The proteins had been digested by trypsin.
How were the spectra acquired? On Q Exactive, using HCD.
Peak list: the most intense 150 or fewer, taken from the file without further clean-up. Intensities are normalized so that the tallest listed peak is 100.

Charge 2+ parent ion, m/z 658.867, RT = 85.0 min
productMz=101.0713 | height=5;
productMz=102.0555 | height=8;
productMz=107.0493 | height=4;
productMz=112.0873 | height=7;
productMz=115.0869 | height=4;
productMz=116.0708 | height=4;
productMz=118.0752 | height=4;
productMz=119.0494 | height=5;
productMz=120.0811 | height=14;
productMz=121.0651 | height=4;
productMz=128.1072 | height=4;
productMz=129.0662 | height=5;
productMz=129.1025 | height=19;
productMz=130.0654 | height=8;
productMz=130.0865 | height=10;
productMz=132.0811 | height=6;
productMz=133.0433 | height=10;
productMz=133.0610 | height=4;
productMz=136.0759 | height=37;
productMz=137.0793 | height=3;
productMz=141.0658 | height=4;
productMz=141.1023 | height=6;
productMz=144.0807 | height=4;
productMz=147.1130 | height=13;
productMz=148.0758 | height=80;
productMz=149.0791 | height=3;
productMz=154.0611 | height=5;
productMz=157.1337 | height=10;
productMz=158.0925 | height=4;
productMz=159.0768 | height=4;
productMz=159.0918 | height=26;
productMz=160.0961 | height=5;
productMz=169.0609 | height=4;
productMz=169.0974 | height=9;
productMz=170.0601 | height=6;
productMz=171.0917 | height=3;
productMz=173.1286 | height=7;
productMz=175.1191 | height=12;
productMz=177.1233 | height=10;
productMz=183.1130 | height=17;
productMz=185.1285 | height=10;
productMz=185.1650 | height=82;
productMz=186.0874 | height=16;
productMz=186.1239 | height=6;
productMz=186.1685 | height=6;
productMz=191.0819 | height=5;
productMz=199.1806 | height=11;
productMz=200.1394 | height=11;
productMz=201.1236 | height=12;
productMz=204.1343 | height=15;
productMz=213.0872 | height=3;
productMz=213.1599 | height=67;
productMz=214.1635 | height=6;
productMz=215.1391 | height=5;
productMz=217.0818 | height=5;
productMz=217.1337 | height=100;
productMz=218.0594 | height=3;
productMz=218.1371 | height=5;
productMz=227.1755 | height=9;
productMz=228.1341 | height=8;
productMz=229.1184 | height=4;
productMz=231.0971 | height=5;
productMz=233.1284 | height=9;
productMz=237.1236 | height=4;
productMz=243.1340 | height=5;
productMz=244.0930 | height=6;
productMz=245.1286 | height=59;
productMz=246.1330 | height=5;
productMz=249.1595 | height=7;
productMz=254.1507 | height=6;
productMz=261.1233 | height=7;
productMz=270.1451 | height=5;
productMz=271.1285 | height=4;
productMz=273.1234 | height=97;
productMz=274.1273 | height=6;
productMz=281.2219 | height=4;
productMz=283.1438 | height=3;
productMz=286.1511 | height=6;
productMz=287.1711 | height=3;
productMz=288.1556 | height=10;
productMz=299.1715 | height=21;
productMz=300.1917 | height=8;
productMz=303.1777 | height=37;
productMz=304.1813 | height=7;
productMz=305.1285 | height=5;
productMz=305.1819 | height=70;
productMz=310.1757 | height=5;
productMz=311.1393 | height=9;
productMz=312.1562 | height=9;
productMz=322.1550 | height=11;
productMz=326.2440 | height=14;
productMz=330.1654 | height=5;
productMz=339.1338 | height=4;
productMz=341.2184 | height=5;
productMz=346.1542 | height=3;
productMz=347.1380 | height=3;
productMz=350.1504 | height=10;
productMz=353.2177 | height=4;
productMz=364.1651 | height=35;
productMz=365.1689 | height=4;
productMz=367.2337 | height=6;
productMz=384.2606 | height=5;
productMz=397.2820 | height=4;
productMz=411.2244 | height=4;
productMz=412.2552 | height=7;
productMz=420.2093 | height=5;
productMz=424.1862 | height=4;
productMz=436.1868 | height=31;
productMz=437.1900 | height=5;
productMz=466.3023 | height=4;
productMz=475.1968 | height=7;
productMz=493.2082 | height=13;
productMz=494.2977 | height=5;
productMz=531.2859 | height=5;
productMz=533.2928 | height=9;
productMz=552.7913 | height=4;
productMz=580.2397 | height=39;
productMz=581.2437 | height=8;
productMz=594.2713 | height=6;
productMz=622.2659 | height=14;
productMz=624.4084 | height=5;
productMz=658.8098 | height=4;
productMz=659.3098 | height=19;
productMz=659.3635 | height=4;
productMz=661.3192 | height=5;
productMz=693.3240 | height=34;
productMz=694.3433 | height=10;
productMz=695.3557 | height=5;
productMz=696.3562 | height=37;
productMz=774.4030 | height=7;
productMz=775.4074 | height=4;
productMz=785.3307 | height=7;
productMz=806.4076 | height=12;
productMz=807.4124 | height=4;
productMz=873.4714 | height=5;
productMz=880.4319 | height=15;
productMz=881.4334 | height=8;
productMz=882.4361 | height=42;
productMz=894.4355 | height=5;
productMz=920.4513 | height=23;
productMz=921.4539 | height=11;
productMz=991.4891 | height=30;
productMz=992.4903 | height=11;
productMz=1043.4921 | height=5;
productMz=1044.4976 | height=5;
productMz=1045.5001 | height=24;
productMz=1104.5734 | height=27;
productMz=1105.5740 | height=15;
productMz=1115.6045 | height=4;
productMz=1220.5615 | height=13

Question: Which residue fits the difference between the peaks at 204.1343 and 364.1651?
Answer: The difference is 160.0308, which corresponds to cysteine (C) with carbamidomethylation, residue mass 160.0306.

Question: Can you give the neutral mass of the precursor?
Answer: Using (m/z − 1.00728) × 2, the mass is 1315.719 Da.

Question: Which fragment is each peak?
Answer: 147.1130 [y(1) +K] | 204.1343 [y(2) +G] | 364.1651 [y(3) +C(+57.02)] | 493.2082 [y(4) +E] | 580.2397 [y(5) +S] | 693.3240 [y(6) +L] | 806.4076 [y(7) +L] | 920.4513 [y(8) +N] | 991.4891 [y(9) +A] | 1104.5734 [y(10) +L] | 552.7913 [y(10)++] | 213.1599 [b(2) +VL] | 326.2440 [b(3) +L] | 397.2820 [b(4) +A] | 624.4084 [b(6) +NL] | 129.1025 [y(1)-H2O] | 130.0865 [y(1)-NH3] | 186.1239 [y(2)-H2O] | 346.1542 [y(3)-H2O] | 347.1380 [y(3)-NH3] | 475.1968 [y(4)-H2O] | 494.2977 [b(5)-NH3] | 185.1650 [a(2)] | 299.1715 [internal LAN] | 312.1562 [internal LSE-H2O] | 330.1654 [internal LSE] | 341.2184 [internal NLL] | 412.2552 [internal LLAN] | 102.0555 [imm E] | 133.0433 [imm C(cam)] | 186.1685 [a(2) isotope] | 214.1635 [b(2) isotope] | 365.1689 [y(3) isotope] | 581.2437 [y(5) isotope] | 807.4124 [y(7) isotope] | 921.4539 [y(8) isotope] | 992.4903 [y(9) isotope] | 1105.5740 [y(10) isotope]

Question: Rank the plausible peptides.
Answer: VLLANLLSEC(+57.02)GK
Reliability: near certain, 99%

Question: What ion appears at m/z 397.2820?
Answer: At m/z 397.2820 the ion is b(4), which denotes the first 4 residues (VLLA), charge 1+.

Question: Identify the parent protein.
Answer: BMA-HSP-110 (bma-hsp-110, A0A0K0IYH1), residues 321 to 332.

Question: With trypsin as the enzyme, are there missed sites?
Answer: No missed cleavages.

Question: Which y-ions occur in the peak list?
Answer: y1, y2, y3, y4, y5, y6, y7, y8, y9 and y10.